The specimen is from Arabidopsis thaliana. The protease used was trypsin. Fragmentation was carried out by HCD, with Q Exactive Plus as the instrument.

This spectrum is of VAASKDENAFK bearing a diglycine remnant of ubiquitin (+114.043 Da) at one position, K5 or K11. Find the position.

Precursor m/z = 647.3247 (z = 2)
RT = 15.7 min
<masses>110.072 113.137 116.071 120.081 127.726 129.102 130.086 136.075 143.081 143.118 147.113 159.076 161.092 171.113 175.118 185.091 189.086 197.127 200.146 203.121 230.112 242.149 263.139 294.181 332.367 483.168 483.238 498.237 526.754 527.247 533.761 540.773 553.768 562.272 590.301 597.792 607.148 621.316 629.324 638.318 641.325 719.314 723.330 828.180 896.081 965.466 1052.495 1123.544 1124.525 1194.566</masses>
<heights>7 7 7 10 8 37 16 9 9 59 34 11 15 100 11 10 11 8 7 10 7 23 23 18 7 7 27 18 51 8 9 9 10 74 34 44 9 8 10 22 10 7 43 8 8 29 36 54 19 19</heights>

site: K5 | peptide: VAASK(gg)DENAFK. The ions y1 at 147.113, y2 at 294.181 and y6 at 723.330 fit K5 and not K11.

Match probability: 0.99
Explained peaks: 120.081 imm F; 129.102 y1-H2O; 130.086 y1-NH3; 143.081 internal-AA; 143.118 a2; 147.113 y1; 159.076 internal-AS; 171.113 b2; 230.112 internal-AAS; 242.149 b3; 294.181 y2; 483.238 y7++; 526.754 y8++; 562.272 y9++; 597.792 y10++; 638.318 precursor-H2O++; 723.330 y6; 965.466 y7; 1052.495 y8; 1123.544 y9; 1194.566 y10